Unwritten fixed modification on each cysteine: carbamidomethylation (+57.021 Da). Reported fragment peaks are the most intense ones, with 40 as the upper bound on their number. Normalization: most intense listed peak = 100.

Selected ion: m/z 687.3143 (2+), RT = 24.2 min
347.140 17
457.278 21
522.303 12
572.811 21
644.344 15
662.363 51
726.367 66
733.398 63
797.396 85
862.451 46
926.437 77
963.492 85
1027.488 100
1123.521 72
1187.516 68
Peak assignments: b3 = 347.140; y4 = 522.303; y6-CH4SO = 662.363; y6 = 726.367; y7-CH4SO = 733.398; y7 = 797.396; y8 = 926.437; y9-CH4SO = 963.492; y9 = 1027.488; y10-CH4SO = 1123.521; y10 = 1187.516
Peptide matches:
- SVCTEAGM(+15.99)YAIR, 99%
Modified residues: oxidation on M8 | Elemental formula: C56H92N16O20S2 | Monoisotopic mass: 1372.6115 Da | Error: +1.8 ppm | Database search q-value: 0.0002 | Source protein: 26S proteasome regulatory subunit 7 homolog A (RPT1A, Q9SSB5) | Protein positions: 380-391

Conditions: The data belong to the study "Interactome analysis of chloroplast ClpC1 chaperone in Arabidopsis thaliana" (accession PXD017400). Material from Arabidopsis thaliana was analysed. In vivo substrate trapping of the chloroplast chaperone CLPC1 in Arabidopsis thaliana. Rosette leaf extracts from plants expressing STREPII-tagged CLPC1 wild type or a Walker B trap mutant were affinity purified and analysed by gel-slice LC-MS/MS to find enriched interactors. Sample conditions: material: rosette leaf, StrepTactin affinity eluate. Protein digestion was performed with trypsin. MS used: Q Exactive.